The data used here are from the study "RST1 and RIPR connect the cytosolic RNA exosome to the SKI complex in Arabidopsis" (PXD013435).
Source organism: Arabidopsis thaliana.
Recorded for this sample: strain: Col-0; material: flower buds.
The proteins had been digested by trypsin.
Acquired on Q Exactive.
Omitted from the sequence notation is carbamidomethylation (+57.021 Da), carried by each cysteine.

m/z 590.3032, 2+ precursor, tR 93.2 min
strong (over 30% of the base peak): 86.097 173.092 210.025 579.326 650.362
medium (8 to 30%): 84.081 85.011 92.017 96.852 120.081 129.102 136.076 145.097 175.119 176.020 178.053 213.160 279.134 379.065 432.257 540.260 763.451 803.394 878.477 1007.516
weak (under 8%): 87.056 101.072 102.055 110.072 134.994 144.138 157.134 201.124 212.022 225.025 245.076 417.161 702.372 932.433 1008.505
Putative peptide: TAEDLAFSVAR (90%); or TAEDIAFSVAR (5%)
The I/L forms fit the peaks equally well.
Modified residues: none | Chemical formula: C51H82N14O18 | Bonds covered: 7 of 10 | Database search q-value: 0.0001
Assignments (top candidate): 86.097: immonium L/I; 102.055: immonium E; 120.081: immonium F; 145.097: a(2); 173.092: b(2); 175.119: y(1); 245.076: internal-ED; 417.161: b(4); 432.257: y(4); 579.326: y(5); 650.362: y(6); 763.451: y(7); 878.477: y(8); 1007.516: y(9)